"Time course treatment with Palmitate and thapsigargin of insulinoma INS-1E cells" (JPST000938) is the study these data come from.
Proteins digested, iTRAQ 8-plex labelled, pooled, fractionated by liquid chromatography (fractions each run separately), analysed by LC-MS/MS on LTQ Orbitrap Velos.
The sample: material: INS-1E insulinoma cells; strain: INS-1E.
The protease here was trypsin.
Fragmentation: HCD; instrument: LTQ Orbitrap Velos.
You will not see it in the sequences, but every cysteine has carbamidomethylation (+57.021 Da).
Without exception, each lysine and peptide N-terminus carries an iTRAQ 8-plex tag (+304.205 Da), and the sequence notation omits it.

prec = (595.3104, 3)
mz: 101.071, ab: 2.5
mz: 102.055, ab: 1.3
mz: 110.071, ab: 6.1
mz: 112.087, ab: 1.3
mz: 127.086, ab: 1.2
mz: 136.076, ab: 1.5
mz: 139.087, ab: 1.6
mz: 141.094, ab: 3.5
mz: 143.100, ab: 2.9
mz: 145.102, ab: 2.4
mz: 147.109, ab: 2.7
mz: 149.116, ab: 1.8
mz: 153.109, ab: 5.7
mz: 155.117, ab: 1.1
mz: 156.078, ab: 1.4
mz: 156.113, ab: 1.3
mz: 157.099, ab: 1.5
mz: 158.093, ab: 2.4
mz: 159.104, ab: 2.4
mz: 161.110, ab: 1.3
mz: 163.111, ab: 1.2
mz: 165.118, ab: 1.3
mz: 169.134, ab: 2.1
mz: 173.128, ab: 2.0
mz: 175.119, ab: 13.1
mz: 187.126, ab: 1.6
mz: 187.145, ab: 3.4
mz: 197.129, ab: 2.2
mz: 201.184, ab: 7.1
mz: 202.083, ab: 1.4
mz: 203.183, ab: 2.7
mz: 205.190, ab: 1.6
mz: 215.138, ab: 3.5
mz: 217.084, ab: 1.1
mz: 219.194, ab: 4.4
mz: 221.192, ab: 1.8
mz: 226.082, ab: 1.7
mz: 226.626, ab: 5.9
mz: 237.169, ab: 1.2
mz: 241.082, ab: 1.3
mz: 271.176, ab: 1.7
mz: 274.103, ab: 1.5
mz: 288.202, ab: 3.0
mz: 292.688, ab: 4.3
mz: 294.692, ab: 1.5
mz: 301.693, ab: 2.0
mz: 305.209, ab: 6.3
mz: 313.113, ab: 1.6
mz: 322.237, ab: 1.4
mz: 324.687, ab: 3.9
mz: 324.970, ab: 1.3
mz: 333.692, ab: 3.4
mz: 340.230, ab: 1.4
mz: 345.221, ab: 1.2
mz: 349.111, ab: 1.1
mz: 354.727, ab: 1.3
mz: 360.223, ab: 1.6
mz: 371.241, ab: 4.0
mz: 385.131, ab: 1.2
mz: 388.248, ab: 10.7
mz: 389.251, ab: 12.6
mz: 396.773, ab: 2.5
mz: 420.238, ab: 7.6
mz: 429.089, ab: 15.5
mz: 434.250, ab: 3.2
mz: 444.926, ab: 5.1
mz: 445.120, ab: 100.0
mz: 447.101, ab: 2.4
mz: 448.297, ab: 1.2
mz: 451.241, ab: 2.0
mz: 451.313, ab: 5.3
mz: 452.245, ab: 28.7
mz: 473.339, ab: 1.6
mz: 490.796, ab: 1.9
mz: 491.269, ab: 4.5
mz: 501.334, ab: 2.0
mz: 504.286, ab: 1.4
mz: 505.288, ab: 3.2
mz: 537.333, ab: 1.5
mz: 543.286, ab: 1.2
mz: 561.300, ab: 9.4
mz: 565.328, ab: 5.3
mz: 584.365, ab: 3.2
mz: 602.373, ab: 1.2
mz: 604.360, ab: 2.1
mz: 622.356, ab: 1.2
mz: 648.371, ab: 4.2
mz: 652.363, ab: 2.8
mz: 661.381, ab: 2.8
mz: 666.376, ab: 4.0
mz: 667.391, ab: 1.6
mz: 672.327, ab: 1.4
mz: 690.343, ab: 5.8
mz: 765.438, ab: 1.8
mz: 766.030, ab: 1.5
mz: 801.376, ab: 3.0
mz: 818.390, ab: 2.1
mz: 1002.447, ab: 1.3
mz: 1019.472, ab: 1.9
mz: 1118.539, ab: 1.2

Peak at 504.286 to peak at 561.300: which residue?
The spacing comes out at 57.014. That corresponds to glycine (G), residue mass 57.021.

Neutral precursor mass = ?
In daltons, 1782.909, from (m/z − 1.00728) × 3.

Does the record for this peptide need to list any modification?
Yes. On the peptide: oxidation on M1.

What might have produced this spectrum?
- M(ox)ITVSNQEGDTIR	almost certain, 99%

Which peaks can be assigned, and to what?
175.119  y(1)
288.202  y(2)
389.251  y(3)
504.286  y(4)
561.300  y(5)
690.343  y(6)
818.390  y(7)
1019.472  y(9)
1118.539  y(10)
452.245  b(1)
565.328  b(2)
666.376  b(3)
765.438  b(4)
158.093  y(1)-NH3
271.176  y(2)-NH3
371.241  y(3)-H2O
543.286  y(5)-H2O
672.327  y(6)-H2O
801.376  y(7)-NH3
1002.447  y(9)-NH3
501.334  b(2)-CH4SO
602.373  b(3)-CH4SO
648.371  b(3)-H2O
537.333  a(2)
274.103  internal GDT
101.071  Imm-Q
102.055  Imm-E
112.087  Imm-R-NH3
305.209  tag ion

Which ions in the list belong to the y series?
y1, y2, y3, y4, y5, y6, y7, y9 and y10.

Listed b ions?
b1, b2, b3 and b4.

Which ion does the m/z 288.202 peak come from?
Ion y(2) is the peak at m/z 288.202: the last 2 residues (IR), charge 1+.